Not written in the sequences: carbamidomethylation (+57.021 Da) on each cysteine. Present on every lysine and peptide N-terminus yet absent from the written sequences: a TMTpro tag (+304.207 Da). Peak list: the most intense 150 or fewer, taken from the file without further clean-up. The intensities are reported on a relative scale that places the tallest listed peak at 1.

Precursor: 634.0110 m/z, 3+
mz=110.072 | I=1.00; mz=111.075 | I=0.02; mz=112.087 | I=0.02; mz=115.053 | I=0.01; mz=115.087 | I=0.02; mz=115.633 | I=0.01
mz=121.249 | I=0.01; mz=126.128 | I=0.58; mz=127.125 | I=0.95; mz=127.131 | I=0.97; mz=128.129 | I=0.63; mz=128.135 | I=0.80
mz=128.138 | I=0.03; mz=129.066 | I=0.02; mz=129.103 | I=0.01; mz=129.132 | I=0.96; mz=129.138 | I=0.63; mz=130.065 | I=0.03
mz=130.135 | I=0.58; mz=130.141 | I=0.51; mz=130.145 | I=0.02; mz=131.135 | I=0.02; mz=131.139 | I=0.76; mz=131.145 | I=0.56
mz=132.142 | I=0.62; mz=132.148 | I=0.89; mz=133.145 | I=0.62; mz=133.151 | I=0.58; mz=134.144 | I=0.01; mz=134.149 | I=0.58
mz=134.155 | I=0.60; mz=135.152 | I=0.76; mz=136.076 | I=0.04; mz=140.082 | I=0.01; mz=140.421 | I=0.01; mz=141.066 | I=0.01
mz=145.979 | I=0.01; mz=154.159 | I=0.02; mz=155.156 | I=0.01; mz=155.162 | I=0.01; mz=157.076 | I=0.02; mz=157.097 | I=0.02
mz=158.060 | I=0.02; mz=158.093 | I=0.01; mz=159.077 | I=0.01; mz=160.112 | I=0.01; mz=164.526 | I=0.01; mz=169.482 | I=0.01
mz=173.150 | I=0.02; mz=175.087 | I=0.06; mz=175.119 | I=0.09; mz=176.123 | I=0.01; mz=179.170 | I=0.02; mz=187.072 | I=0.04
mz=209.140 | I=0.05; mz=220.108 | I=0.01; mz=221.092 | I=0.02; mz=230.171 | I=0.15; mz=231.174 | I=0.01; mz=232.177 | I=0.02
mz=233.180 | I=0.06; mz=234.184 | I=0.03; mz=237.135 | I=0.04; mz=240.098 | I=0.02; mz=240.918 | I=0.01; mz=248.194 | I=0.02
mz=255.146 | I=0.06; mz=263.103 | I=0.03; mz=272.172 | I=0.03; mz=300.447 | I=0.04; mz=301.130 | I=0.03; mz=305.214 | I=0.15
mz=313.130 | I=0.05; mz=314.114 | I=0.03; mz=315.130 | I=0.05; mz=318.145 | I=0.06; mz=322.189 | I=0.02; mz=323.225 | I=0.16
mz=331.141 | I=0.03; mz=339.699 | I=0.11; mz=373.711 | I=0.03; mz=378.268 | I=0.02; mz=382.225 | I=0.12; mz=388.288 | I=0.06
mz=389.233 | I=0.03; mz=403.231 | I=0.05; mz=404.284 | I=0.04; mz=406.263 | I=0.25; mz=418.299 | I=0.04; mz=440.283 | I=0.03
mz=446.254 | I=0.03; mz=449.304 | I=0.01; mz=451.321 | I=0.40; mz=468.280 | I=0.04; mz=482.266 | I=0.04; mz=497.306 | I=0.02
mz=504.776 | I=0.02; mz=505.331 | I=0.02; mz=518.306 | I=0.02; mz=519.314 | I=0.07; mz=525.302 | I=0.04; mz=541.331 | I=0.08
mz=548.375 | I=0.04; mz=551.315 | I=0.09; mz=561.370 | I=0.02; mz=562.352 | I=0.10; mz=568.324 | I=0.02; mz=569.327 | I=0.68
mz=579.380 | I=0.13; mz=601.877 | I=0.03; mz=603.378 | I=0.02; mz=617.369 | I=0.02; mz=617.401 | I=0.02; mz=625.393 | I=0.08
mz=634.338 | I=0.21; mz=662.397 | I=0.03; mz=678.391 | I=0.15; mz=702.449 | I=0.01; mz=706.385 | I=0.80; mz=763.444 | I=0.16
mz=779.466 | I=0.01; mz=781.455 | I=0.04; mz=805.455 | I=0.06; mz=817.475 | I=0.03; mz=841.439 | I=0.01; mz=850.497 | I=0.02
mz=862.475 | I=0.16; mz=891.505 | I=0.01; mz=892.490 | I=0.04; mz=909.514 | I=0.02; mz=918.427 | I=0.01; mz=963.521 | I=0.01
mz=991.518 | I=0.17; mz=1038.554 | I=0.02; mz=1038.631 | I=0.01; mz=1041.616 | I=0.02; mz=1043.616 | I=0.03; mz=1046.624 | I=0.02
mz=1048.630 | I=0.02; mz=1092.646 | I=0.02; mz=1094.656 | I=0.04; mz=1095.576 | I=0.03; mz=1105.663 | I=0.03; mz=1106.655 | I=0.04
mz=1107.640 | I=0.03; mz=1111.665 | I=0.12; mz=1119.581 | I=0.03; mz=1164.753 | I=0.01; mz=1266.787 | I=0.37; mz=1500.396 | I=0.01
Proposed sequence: TYHVGEQW(+15.99)QK
Probability correct: 0.90
Also possible: none found
Mods: oxidation on W8
Molecular formula: C74[13C]14H132N18[15N]4O24
Calculated mass: 1899.0136 Da
Error: -1.3 ppm
Share of listed intensity explained: 84%
Cleavages seen: 9 of 9
Protein's organism: Homo sapiens
Precursor neutral mass: 1899.011 Da
Ions assigned: 110.072 = immonium H, 111.075 = immonium H+i, 126.128 = reporter, 127.125 = reporter, 127.131 = reporter, 128.129 = reporter, 128.135 = reporter, 128.138 = reporter, 129.103 = int(VG-CO), 129.132 = reporter, 129.138 = reporter, 130.135 = reporter, 130.141 = reporter, 130.145 = reporter, 131.135 = reporter, 131.139 = reporter, 131.145 = reporter, 132.142 = reporter, 132.148 = reporter, 133.145 = reporter, 133.151 = reporter, 134.144 = reporter, 134.149 = reporter, 134.155 = reporter, 135.152 = reporter, 136.076 = immonium Y, 157.097 = int(VG), 159.077 = int(GE-CO), 187.072 = int(GE), 209.140 = int(HV-CO), 237.135 = int(HV), 301.130 = int(YH), 305.214 = cleaved tag, 315.130 = int(GEQ), 331.141 = int(QW(+15.99)), 378.268 = a1, 403.231 = b4²⁺, 406.263 = b1, 451.321 = y1, 541.331 = a2, 551.315 = b2-H2O, 561.370 = y2-H2O, 562.352 = y2-NH3, 569.327 = b2, 579.380 = y2, 678.391 = a3, 706.385 = b3, 763.444 = y3-H2O, 781.455 = y3, 805.455 = b4, 862.475 = b5, 891.505 = y4-H2O, 892.490 = y4-NH3, 909.514 = y4, 963.521 = a6, 991.518 = b6, 1038.554 = y5, 1095.576 = y6, 1119.581 = b7

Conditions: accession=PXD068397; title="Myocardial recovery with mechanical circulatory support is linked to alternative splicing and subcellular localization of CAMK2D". Species of origin: Homo sapiens. The study seeks molecular signatures of myocardial recovery (reverse remodeling) after left ventricular assist device support in heart failure. Paired pre- and post-LVAD myocardial samples from responders and non-responders, plus non-failing control hearts, were profiled by RNA-seq and TMT proteomics and phosphoproteomics, with follow-up in rodent cardiomyocytes and engineered heart tissues. The sample was digested using trypsin. What were the spectra measured on? Q Exactive HF-X. Fragments with a clear isotope pattern were recalculated as singly charged ions.